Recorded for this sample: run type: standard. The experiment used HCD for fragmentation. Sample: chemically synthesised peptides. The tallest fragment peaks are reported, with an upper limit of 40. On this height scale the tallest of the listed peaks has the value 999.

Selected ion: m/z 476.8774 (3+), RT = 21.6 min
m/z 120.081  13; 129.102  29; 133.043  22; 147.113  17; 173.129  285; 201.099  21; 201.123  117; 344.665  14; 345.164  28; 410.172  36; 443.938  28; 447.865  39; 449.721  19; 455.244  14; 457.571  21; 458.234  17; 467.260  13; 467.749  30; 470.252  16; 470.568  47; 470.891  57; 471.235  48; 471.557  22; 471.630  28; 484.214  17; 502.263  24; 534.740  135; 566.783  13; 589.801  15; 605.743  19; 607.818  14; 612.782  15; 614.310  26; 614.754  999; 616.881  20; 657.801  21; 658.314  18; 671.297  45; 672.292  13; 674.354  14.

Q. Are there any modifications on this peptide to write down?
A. Yes. On the peptide: carbamidomethylation on C3, carbamidomethylation on C6 and carbamidomethylation on C7.

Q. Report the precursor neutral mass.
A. (m/z − 1.00728) × 3 = 1427.610 Da.

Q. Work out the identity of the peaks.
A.
- y_1, 147.113
- y_7^2+, 484.214
- y_8^2+, 534.740
- y_9^2+, 614.754
- y_9^3+, 410.172
- y_10^2+, 671.297
- y_10^3+, 447.865
- b_2, 201.123
- y_1-H2O, 129.102
- y_9-H2O^2+, 605.743
- a_2, 173.129
- imm. C(cam), 133.043

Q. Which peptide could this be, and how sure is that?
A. {"SLC(cam)TRC(cam)C(cam)WASK": "confident, 99%"}